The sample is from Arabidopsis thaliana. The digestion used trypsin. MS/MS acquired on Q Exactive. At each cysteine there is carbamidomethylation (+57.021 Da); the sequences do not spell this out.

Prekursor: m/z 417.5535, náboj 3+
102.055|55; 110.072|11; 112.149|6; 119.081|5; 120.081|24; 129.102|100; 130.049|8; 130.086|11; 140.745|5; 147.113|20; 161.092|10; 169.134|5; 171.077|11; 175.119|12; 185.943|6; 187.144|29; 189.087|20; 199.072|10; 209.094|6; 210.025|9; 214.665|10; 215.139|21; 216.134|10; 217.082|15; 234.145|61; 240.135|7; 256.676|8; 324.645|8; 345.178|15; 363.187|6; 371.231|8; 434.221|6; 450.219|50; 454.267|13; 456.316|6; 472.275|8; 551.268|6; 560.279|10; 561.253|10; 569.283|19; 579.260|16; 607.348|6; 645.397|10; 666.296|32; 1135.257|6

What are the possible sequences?
IKTLESESESK
ID confidence: secure, 98%

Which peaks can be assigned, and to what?
y1-H2O = 129.102, y2 = 234.145, E immonium = 102.055, y4 = 450.219, y6 = 666.296, y1 = 147.113, y10(2+) = 569.283, y5 = 579.260, y3-H2O = 345.178, y1-NH3 = 130.086, y10-H2O(2+) = 560.279, y2-H2O = 216.134, y5-H2O = 561.253, y6-H2O(2+) = 324.645, int. KTLE = 472.275, y3 = 363.187, b4 = 456.316

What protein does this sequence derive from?
Prolamin-like domain-containing protein (AN1_LOCUS24443, A0A654G7U9), residues 156 to 166 (other genes whose proteins hold it: 5).